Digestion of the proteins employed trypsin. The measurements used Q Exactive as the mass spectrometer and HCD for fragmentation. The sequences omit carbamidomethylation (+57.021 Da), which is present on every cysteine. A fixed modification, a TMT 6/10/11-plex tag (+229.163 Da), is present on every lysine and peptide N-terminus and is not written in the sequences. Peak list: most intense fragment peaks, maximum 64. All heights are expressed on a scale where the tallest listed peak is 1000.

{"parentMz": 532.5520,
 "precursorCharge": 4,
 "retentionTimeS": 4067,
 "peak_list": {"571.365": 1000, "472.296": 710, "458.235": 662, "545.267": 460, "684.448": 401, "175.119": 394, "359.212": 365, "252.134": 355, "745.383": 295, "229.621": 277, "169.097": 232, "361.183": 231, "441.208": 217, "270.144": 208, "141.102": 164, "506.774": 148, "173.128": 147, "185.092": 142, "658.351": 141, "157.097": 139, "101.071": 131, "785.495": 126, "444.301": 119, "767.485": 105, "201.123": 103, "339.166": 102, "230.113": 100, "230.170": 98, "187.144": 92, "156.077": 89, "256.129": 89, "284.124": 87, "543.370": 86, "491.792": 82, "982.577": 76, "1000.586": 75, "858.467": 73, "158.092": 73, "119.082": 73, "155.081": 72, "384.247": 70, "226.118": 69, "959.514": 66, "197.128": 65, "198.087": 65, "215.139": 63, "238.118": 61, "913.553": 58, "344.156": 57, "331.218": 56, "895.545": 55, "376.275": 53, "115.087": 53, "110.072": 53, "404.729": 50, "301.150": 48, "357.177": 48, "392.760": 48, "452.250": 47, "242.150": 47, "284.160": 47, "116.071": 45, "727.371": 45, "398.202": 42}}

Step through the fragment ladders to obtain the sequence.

With m/z 532.5520 and charge 4+, the precursor has a neutral mass of 2126.179 Da.

y-ion ladder, read starting at the C-terminus, from H2O plus a proton (19.018):
y1 175.119: +156.101 = R
y(n) 361.183: +186.064 = possibly W, or A + D, or E + G
y(n) 458.235: +97.052 = P
y(n) 545.267: +87.032 = S
y(n) 658.351: +113.084 = L/I
y(n) 745.383: +87.032 = S
y(n) 858.467: +113.084 = L/I
y(n) 959.514: +101.047 = T
Going from the last y ion to the whole peptide (MH+): 1167.67 = a gap (residues unknown)

Stepping through the b ions from the N-terminus, beginning from a proton (1.007):
b1 359.212: +358.205 = E with the terminal +229.16
b2 472.296: +113.084 = L/I
b3 571.365: +99.069 = V
b4 684.448: +113.083 = L/I
b5 785.495: +101.047 = T
b6 913.553: +128.058 = Q
b7 1000.586: +87.033 = S

b 1000.586 plus y 959.514 differs from the neutral mass plus two protons by 168.09 = possibly A + P

So far the sequence reads ELVLTQS(168.09 Da)TLSLSP(186.064 Da)R, with masses in place of the unread parts. I and L are not distinguished.

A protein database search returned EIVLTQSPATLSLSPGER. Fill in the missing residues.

- PA: calculated 168.090, observed 168.09
- GE: calculated 186.064, observed 186.064
Its calculated mass is 2126.179 Da, and the precursor gives 2126.179.

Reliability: 0.99
Peak identities: 175.12 = y1; 361.18 = y3; 458.24 = y4; 229.62 = y4²⁺; 545.27 = y5; 658.35 = y6; 745.38 = y7; 858.47 = y8; 959.51 = y9; 359.21 = b1; 472.30 = b2; 571.37 = b3; 684.45 = b4; 785.50 = b5; 913.55 = b6; 1000.59 = b7; 158.09 = y1-NH3; 344.16 = y3-NH3; 441.21 = y4-NH3; 727.37 = y7-H2O; 506.77 = y10-H2O²⁺; 767.49 = b5-H2O; 895.55 = b6-H2O; 982.58 = b7-H2O; 331.22 = a1; 444.30 = a2; 543.37 = a3; 141.10 = int(PA-CO); 155.08 = int(PG); 157.10 = int(SP-CO); 169.10 = int(PA); 173.13 = int(LS-CO); 185.09 = int(SP); 187.14 = int(LT-CO); 197.13 = int(LT-H2O); 201.12 = int(LS); 215.14 = int(LT); 230.11 = int(TQ); 238.12 = int(SPA-H2O); 252.13 = int(PAT-H2O); 256.13 = int(SPA); 270.14 = int(PAT); 284.12 = int(PGE); 357.18 = int(SPAT); 101.07 = Q immonium; 230.17 = cleaved tag